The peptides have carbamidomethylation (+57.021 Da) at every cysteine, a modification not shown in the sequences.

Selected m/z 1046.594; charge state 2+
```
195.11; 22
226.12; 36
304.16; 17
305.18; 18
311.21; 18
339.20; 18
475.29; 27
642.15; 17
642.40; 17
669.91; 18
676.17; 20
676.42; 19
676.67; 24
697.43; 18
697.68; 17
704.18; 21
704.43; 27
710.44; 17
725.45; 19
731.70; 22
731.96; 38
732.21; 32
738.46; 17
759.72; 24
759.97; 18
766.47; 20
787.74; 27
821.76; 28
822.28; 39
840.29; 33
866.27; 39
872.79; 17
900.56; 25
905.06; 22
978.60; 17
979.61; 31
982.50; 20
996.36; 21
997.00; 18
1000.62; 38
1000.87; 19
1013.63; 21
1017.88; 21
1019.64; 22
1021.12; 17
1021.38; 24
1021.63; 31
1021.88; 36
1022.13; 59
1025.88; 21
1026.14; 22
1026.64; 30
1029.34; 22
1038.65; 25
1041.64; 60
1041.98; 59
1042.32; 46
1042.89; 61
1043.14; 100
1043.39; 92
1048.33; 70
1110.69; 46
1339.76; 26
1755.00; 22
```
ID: PGAIGPLFNDPLLQAIGIGTK (fairly high)
Calculated mass: 2091.1728 Da
Intensity explained: 12%
Bonds covered: 7 of 20
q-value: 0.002
Species: Synechocystis sp.
Precursor neutral mass: 2091.173 Da
Fragment matches:
- 226.12: b3
- 305.18: y3
- 311.21: a4
- 339.20: b4
- 475.29: y5
- 982.50: b10
- 1013.63: y10
- 1110.69: y11
- 1339.76: y13

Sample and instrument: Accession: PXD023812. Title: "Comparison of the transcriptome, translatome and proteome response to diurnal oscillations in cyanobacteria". The analysed material came from Synechocystis sp. PCC 6803 substr. GT-I. Sample conditions: strain: PCC 6803 substrain GT-I; material: cells; medium: BG-11; setting: turbidostat photobioreactor, artificial day-night light regime, 7% CO2. Peptides were generated by digestion with trypsin. Instrument = Q Exactive HF; fragmentation = HCD.